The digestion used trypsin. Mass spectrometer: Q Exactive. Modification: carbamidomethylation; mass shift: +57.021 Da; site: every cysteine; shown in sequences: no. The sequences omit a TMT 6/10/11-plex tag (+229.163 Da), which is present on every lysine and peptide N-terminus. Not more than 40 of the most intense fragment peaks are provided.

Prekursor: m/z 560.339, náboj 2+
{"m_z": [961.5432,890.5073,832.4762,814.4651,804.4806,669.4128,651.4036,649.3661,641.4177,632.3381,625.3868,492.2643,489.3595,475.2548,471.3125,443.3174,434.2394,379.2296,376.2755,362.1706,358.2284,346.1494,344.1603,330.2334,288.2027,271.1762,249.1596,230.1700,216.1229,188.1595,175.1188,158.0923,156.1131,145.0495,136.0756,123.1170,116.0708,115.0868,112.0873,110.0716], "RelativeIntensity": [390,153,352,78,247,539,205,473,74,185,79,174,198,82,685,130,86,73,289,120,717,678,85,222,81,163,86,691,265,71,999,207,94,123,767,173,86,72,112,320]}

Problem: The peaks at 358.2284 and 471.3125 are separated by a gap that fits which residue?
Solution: Spacing 113.0841 -> leucine or isoleucine (L/I), residue mass 113.0841.

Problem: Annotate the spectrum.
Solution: y1 +R 175.1188, y2 +L 288.2027, y5 +PTY 649.3661, b1 +Q 358.2284, b2 +L 471.3125, b4 +PT 669.4128, b5 +Y 832.4762, y1-NH3 158.0923, y2-NH3 271.1762, y3-NH3 434.2394, y5-NH3 632.3381, b4-H2O 651.4036, b5-H2O 814.4651, a1 330.2334, a2 443.3174, a4 641.4177, a5 804.4806, int. PTY-H2O 344.1603, int. PTY 362.1706, int. LPTY 475.2548, imm(R-NH3) 112.0873, imm(Y) 136.0756, intact tag 230.1700

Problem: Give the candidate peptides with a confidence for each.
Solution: QLPTYLR
Confidence in the match: confident